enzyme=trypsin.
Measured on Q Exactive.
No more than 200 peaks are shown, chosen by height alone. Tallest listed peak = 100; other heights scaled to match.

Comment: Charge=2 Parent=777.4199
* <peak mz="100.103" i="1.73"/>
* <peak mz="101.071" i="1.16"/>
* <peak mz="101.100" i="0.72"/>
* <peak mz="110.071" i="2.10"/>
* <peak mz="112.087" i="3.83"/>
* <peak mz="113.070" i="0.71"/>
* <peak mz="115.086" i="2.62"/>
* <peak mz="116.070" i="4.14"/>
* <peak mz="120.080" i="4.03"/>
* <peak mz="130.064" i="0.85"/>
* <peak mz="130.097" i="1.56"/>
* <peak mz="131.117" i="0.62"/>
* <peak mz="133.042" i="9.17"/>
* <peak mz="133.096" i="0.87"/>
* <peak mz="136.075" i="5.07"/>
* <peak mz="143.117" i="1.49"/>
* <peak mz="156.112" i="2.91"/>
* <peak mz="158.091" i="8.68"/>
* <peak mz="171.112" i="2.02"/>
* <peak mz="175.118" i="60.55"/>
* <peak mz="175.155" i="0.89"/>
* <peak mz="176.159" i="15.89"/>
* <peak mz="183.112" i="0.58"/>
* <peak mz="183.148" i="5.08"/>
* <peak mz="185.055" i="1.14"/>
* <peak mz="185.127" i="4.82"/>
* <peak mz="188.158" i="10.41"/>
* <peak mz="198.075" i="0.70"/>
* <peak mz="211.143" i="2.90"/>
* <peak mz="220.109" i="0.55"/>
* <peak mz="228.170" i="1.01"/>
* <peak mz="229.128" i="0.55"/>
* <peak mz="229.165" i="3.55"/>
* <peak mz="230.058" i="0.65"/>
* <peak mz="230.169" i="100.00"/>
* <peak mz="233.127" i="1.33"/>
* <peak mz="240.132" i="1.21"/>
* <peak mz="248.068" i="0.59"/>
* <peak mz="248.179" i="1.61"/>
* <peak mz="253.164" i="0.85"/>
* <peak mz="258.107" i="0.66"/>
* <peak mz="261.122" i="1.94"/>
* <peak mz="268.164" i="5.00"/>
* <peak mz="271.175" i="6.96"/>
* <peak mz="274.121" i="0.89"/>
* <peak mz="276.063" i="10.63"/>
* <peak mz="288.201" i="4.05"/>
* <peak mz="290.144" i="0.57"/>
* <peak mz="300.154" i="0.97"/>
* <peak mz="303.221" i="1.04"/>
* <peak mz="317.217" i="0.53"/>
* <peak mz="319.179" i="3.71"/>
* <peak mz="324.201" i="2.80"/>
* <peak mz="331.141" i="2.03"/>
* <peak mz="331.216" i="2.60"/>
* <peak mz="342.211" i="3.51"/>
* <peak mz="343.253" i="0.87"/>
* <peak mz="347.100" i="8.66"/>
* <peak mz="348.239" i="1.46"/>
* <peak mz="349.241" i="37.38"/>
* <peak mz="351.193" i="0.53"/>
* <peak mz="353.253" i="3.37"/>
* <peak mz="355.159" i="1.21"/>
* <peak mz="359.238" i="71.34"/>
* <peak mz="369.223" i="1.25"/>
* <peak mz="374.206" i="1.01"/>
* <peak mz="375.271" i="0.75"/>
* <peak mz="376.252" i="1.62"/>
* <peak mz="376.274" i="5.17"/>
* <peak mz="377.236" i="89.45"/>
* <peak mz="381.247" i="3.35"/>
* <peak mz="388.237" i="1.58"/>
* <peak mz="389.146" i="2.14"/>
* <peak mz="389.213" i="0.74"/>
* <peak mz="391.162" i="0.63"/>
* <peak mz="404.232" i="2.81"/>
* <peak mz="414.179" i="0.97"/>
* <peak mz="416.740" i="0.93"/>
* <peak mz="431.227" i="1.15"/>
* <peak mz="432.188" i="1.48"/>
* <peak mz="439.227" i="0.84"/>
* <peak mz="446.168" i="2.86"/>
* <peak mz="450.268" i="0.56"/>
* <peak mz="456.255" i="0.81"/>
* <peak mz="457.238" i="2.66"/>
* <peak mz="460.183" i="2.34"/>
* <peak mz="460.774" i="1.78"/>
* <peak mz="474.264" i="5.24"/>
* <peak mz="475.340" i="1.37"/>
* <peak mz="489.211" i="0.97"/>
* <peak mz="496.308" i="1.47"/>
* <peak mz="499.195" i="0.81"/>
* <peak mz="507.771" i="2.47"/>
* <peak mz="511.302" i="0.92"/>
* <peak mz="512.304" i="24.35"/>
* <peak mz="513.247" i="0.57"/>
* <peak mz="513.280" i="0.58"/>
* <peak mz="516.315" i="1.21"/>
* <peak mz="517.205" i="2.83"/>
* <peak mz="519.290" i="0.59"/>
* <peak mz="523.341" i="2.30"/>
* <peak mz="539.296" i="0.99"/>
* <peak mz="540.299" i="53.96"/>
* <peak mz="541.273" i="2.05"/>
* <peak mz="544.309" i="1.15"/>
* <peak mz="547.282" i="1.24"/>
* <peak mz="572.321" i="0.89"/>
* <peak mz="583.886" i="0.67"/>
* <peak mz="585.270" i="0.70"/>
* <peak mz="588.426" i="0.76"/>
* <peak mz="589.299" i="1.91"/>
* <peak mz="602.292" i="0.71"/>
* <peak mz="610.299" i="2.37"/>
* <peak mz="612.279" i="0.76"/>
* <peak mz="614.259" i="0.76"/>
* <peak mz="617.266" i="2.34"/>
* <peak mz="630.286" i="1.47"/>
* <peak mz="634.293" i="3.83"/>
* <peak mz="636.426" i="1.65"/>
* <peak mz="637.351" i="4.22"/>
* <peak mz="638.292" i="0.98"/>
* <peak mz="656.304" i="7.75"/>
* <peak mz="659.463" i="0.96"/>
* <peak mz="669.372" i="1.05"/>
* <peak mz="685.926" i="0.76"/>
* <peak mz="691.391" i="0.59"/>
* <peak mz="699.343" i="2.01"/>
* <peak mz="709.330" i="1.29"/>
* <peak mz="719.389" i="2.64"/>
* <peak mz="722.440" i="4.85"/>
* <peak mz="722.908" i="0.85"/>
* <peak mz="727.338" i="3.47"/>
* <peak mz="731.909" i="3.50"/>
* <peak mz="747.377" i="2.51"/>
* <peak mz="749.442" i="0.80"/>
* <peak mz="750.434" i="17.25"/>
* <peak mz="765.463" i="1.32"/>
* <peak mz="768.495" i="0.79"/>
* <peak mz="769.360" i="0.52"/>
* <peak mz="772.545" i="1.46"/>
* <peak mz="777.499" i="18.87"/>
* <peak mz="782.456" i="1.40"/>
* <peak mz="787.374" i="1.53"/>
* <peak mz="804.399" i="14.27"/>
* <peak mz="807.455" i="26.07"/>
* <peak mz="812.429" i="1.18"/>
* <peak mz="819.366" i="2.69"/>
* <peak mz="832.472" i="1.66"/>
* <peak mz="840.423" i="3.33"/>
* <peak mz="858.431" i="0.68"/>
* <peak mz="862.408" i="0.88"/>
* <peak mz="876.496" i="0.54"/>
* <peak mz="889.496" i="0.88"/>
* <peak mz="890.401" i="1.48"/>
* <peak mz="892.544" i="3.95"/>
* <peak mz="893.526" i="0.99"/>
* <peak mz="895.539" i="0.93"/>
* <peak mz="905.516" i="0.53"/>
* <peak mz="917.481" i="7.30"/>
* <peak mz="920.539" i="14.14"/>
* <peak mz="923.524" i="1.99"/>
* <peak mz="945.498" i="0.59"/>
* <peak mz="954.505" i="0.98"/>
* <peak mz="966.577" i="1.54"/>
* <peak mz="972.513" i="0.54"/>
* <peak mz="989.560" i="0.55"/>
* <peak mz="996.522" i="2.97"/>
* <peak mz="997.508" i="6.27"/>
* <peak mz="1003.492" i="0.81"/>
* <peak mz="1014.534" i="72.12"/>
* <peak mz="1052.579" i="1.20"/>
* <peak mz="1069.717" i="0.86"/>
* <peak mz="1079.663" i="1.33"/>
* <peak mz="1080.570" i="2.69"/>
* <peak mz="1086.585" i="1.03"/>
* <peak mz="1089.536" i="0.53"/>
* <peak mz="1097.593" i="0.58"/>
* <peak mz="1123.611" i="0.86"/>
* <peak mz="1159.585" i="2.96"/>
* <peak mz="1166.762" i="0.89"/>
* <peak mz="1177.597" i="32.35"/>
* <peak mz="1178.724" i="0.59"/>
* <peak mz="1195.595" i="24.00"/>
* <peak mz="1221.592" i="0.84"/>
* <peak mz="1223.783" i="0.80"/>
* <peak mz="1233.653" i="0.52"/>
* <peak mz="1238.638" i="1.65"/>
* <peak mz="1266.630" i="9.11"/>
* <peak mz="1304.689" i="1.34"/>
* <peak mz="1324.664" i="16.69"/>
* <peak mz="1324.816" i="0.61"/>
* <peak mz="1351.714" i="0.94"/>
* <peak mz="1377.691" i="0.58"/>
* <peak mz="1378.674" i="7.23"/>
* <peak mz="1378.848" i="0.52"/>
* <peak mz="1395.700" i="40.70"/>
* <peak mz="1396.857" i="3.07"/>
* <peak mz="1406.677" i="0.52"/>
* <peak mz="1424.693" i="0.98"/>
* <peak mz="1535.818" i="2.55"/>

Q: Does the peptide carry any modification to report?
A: Yes. Present: a TMT 6/10/11-plex tag on the N-terminus and carbamidomethylation on C7.

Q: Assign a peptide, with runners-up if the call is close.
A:
- (tmt)-FYPLGLC(cam)DAIR - 0.99

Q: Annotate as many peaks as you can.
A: {"112.087": "immonium R-NH3", "120.080": "immonium F", "133.042": "immonium C(cam)", "136.075": "immonium Y", "143.117": "int LG-CO", "158.091": "y1-NH3+", "171.112": "int LG", "175.118": "y1+", "183.148": "int PL-CO", "185.127": "int AI", "211.143": "int PL", "230.169": "cleaved tag", "233.127": "int YP-CO", "248.068": "int C(cam)D-CO", "261.122": "int YP", "268.164": "int PLG", "271.175": "y2-NH3+", "274.121": "int LC(cam)", "276.063": "int C(cam)D", "288.201": "y2+", "300.154": "int DAI", "331.141": "int GLC(cam)", "342.211": "y3-NH3+", "347.100": "int C(cam)DA", "349.241": "a1+", "359.238": "y3+", "374.206": "int YPL", "377.236": "b1+", "381.247": "int PLGL", "389.146": "int LC(cam)D", "431.227": "int YPLG", "446.168": "int GLC(cam)D", "456.255": "y4-H2O+", "457.238": "y4-NH3+", "460.183": "int LC(cam)DA", "474.264": "y4+", "507.771": "y9++", "512.304": "a2+", "540.299": "b2+", "541.273": "int PLGLC(cam)", "589.299": "y10++", "617.266": "y5-NH3+", "634.293": "y5+", "637.351": "b3+", "656.304": "int PLGLC(cam)D", "722.440": "a4+", "747.377": "y6+", "750.434": "b4+", "787.374": "y7-NH3+", "804.399": "y7+", "807.455": "b5+", "892.544": "a6+", "917.481": "y8+", "920.539": "b6+", "996.522": "y9-H2O+", "997.508": "y9-NH3+", "1014.534": "y9+", "1052.579": "a7+", "1080.570": "b7+", "1159.585": "y10-H2O+", "1177.597": "y10+", "1195.595": "b8+", "1238.638": "a9+", "1266.630": "b9+"}